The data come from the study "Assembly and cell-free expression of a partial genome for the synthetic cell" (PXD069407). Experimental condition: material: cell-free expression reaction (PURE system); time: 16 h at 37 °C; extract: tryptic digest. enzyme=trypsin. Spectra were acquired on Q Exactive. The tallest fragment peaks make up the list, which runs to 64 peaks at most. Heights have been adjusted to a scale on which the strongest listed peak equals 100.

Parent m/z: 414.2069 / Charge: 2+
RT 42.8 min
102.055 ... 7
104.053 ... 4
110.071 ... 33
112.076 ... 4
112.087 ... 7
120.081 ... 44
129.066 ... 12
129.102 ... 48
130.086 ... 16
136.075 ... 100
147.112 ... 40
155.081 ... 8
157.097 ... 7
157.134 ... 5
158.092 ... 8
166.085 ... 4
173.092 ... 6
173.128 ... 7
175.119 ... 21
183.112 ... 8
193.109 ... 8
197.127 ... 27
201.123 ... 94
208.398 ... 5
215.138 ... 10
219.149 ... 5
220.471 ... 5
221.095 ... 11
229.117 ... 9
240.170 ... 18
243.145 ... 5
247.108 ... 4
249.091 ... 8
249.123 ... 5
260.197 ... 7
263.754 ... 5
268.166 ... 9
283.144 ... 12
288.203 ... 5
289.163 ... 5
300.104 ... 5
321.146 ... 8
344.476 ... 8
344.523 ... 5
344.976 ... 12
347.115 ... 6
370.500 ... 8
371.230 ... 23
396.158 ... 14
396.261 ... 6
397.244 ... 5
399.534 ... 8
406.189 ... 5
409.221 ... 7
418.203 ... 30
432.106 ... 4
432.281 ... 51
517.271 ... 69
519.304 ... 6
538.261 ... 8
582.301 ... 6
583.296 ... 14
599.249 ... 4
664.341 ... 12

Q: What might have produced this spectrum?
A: {"YFVEGGR": "secure"}

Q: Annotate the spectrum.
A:
102.055 imm. E
112.087 imm. R-NH3
120.081 imm. F
136.075 imm. Y
158.092 y1-NH3
175.119 y1
283.144 a2
289.163 y3
418.203 y4
517.271 y5
664.341 y6

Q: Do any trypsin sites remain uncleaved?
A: No, none.

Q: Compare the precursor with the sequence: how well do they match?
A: Calculated m/z 414.2060 implies an error of +2.3 ppm.

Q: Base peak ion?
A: The m/z 136.075 peak is imm. Y, meaning the immonium ion of tyrosine.

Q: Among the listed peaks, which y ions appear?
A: y1, y3, y4, y5 and y6.